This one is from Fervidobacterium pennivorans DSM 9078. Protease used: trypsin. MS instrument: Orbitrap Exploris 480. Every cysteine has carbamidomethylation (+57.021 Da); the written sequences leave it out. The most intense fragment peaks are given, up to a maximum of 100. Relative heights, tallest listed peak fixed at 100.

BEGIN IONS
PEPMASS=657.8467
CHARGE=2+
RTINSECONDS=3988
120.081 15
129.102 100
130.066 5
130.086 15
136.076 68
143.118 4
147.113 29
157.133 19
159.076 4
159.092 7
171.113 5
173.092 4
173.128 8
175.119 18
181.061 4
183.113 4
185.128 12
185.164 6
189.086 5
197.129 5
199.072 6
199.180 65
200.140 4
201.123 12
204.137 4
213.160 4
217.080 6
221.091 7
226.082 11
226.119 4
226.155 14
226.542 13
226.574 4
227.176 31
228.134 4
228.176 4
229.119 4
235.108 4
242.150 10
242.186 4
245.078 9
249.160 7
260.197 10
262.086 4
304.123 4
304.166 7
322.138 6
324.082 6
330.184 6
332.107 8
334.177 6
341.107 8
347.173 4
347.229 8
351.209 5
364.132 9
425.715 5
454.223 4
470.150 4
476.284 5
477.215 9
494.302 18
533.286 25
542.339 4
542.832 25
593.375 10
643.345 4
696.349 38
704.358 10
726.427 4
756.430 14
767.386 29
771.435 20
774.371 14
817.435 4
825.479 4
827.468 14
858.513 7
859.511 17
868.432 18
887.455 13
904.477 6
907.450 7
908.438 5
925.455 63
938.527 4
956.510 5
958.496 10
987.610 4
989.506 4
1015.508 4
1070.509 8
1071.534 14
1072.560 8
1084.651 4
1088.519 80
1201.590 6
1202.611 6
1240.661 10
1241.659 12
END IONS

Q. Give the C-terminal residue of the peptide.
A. That is arginine (R).

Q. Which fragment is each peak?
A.
y1: 175.119
y5: 533.286
y6: 696.349
y7: 767.386
y8: 868.432
y9: 925.455
y10: 1088.519
b2: 227.176
y8-H2O^2+: 425.715
y9-H2O: 907.450
y9-H2O^2+: 454.223
y10-H2O: 1070.509
a2: 199.180
int. YGT: 322.138
int. LYG: 334.177
immonium Y: 136.076

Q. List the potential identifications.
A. {"LLYGTAYGGMIR": "very high, 99%"}

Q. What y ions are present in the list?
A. y1, y5, y6, y7, y8, y9 and y10.

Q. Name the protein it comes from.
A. 33 kDa chaperonin (hslO, H9U9P6), residues 4 to 15.